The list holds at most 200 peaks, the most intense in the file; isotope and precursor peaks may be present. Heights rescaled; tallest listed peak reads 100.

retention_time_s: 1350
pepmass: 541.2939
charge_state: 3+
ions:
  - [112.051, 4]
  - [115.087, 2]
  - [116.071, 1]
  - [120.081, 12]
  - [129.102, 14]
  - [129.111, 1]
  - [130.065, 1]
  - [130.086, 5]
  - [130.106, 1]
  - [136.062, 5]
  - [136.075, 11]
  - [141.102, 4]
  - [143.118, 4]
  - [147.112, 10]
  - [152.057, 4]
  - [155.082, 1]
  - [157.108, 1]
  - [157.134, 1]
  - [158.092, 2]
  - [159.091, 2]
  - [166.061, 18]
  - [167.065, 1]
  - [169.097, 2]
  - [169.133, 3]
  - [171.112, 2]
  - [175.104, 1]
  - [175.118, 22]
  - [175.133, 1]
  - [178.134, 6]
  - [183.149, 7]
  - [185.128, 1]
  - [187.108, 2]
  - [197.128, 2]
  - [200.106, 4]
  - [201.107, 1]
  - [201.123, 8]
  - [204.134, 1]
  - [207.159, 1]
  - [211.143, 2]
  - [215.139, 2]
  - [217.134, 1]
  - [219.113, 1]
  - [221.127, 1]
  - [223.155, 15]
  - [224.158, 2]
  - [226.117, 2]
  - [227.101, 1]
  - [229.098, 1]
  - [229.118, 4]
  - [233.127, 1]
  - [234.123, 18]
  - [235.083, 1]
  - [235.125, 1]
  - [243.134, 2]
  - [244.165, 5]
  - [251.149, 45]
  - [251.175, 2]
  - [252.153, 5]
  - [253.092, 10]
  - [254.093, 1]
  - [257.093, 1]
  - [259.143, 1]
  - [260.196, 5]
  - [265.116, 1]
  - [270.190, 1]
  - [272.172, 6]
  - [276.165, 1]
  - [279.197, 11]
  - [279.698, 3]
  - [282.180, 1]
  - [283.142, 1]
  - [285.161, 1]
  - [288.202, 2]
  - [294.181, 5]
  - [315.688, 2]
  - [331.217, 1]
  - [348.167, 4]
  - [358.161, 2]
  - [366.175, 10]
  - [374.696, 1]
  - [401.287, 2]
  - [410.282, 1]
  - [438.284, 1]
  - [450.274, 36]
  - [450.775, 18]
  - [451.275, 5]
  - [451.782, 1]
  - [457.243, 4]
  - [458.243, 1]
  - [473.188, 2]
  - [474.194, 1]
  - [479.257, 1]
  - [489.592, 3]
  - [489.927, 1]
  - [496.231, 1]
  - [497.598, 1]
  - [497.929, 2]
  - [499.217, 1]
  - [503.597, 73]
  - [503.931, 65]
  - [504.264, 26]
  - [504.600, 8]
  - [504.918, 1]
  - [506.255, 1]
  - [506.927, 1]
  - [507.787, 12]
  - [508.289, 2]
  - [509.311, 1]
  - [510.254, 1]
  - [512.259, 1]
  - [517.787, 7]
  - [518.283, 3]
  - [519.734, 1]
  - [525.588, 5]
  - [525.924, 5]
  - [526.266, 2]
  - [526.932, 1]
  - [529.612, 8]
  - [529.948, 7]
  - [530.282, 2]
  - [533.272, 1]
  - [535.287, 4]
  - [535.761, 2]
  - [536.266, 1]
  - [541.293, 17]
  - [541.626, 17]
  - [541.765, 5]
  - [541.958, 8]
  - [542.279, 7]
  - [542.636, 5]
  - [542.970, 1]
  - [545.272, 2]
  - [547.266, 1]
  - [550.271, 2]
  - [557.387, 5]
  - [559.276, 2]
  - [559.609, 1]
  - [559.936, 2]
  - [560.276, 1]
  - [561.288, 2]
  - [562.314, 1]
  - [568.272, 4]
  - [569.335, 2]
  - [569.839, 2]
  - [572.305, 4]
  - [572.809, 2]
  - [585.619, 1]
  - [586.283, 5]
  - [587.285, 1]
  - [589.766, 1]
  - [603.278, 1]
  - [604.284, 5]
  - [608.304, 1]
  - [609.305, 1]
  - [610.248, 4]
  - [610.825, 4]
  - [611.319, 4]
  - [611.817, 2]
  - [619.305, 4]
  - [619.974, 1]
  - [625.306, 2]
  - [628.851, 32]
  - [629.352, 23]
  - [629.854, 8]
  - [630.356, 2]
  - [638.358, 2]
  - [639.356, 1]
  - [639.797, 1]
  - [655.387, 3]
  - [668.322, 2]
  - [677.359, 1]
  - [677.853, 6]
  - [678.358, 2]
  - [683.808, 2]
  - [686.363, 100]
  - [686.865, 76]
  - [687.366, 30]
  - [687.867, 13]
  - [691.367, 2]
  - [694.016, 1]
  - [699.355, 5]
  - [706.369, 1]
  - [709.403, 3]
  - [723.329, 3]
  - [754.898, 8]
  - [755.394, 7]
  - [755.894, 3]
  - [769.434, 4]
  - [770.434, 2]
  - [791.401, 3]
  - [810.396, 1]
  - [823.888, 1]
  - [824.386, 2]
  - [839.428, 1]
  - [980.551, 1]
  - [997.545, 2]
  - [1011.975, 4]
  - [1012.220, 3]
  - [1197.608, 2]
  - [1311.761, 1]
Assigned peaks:
* 157.108 = y1-H2O+
* 158.092 = y1-NH3+
* 175.118 = y1+
* 201.123 = int(DL-CO)
* 215.139 = int(LE-CO)
* 223.155 = a2+
* 224.158 = a2+ 13C
* 229.118 = int(DL)
* 243.134 = int(LE)
* 251.149 = b2+
* 252.153 = b2+ 13C
* 253.092 = int(HD)
* 254.093 = int(HD) 13C
* 270.190 = y2-H2O+
* 279.197 = y4++
* 279.698 = y4++ 13C
* 288.202 = y2+
* 348.167 = b3-H2O+
* 358.161 = int(DLE)
* 366.175 = b3+
* 401.287 = y3+
* 450.274 = y7++
* 450.775 = y7++ 13C
* 451.275 = y7++ 13C2
* 473.188 = int(DLED)
* 474.194 = int(DLED) 13C
* 479.257 = b4+
* 503.597 = y12+++
* 503.931 = y12+++ 13C
* 504.264 = y12+++ 13C2
* 504.600 = y12+++ 13C3
* 507.787 = y8++
* 508.289 = y8++ 13C
* 535.287 = precursor-H2O+++
* 541.293 = precursor+++
* 541.626 = precursor+++ 13C
* 541.958 = precursor+++ 13C2
* 557.387 = y4+
* 572.305 = y9++
* 572.809 = y9++ 13C
* 608.304 = b5+
* 628.851 = y10++
* 629.352 = y10++ 13C
* 629.854 = y10++ 13C2
* 630.356 = y10++ 13C3
* 655.387 = y5-NH3+
* 677.359 = y11-H2O++
* 677.853 = y11-NH3++
* 678.358 = y11-NH3++ 13C
* 686.363 = y11++
* 686.865 = y11++ 13C
* 687.366 = y11++ 13C2
* 687.867 = y11++ 13C3
* 723.329 = b6+
* 754.898 = y12++
* 755.394 = y12++ 13C
* 755.894 = y12++ 13C2
* 769.434 = y6-NH3+
* 770.434 = y6-NH3+ 13C
* 997.545 = y8-NH3+
Match: LHDLEDLNDRLLR
How sure: 0.99
Also possible: none found
Formula: C69H116N22O23 | Monoisotopic mass: 1620.8584 Da | Precursor error: +0.9 ppm | Share of listed intensity explained: 67%

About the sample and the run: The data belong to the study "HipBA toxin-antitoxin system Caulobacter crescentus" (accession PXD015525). The analysed material came from Caulobacter vibrioides NA1000. The study examines three hipBA toxin-antitoxin modules in Caulobacter crescentus and their role in antibiotic persistence and phosphorylation of aminoacyl-tRNA synthetases. These runs are an initial phosphoproteome of unstressed wild-type NA1000 in exponential growth, analysed as strong cation exchange fractions enriched for phosphopeptides. Recorded for this sample: strain: NA1000; material: cells; genotype: wild type; time: exponential phase; medium: PYE; extract: SCX fraction, IMAC phosphopeptide enrichment. Proteolysis: trypsin. Acquired on Q Exactive with HCD.